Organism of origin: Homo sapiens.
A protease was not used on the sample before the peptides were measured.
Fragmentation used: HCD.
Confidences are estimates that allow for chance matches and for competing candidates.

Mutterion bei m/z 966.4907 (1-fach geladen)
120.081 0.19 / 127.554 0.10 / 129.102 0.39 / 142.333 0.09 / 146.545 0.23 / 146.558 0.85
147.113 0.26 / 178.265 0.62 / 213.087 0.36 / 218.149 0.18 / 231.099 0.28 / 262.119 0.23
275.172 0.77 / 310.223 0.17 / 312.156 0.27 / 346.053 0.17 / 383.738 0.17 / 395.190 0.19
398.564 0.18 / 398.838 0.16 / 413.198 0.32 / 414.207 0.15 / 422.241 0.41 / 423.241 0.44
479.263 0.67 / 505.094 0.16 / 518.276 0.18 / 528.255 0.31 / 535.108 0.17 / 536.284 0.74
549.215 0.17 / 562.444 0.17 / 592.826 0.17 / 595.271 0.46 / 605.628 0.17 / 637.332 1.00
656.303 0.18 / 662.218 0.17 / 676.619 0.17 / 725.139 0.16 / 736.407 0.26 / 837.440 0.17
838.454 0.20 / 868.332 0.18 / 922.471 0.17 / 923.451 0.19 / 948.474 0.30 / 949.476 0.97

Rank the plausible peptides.
- ETVTGGFGAK, 99%

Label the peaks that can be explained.
120.081: immonium F | 129.102: y1-H2O+ | 147.113: y1+ | 218.149: y2+ | 231.099: b2+ | 262.119: GGF internal | 275.172: y3+ | 422.241: y4+ | 479.263: y5+ | 536.284: y6+ | 637.332: y7+ | 736.407: y8+ | 837.440: y9+ | 948.474: precursor-H2O+ | 949.476: precursor-NH3+

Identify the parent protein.
Coiled-coil domain-containing protein 86 (CCDC86, Q9H6F5), residues 203 to 212.

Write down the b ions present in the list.
b2.